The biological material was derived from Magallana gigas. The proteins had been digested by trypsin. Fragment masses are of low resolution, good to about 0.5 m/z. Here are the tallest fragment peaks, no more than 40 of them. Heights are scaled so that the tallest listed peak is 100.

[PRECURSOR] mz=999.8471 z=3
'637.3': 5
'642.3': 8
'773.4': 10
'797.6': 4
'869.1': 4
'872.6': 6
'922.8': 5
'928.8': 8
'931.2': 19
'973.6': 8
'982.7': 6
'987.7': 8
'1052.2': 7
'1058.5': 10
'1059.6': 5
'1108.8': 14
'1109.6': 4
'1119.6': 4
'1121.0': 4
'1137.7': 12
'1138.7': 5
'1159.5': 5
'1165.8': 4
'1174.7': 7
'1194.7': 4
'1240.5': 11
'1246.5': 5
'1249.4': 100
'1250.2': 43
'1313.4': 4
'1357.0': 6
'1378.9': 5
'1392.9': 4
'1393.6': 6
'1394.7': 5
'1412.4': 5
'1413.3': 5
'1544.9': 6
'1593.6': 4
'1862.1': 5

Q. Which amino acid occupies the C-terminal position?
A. Arginine, symbol R.

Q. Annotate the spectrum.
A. 642.3 is y6; 773.4 is y7 +M; 1058.5 is y10 +GEV; 1159.5 is y11 +T; 1246.5 is y12 +S; 1393.6 is y13 +F; 1593.6 is y15 +AE; 797.6 is y15²⁺; 931.2 is y18²⁺ +PAV; 987.7 is y19²⁺ +I; 1052.2 is y20²⁺ +E; 1108.8 is y21²⁺ +L; 1249.4 is y24²⁺ +PAL; 1313.4 is y25²⁺ +K; 1137.7 is b11; 1412.4 is b28²⁺; 1119.6 is b11-H2O; 1240.5 is y24-H2O²⁺ or y24-NH3²⁺; 1059.6 is y10 M+1; 1138.7 is b11 M+1; 1394.7 is y13 M+1

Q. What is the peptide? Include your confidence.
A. TLASKPALLEIPAVAEFSTGEVMGHSADR
Match confidence: near certain, 99%

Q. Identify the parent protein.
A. acetyl-CoA C-acyltransferase (A0A8W8KQB7), residues 193 to 221; it is shared, with other genes numbering 1.

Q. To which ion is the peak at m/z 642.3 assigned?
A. For m/z 642.3, the assignment is y6: the last 6 residues (GHSADR), charge 1+.

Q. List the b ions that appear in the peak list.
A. b11 and b28.

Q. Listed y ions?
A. y6, y7, y10, y11, y12, y13, y15, y18, y19, y20, y21, y24 and y25.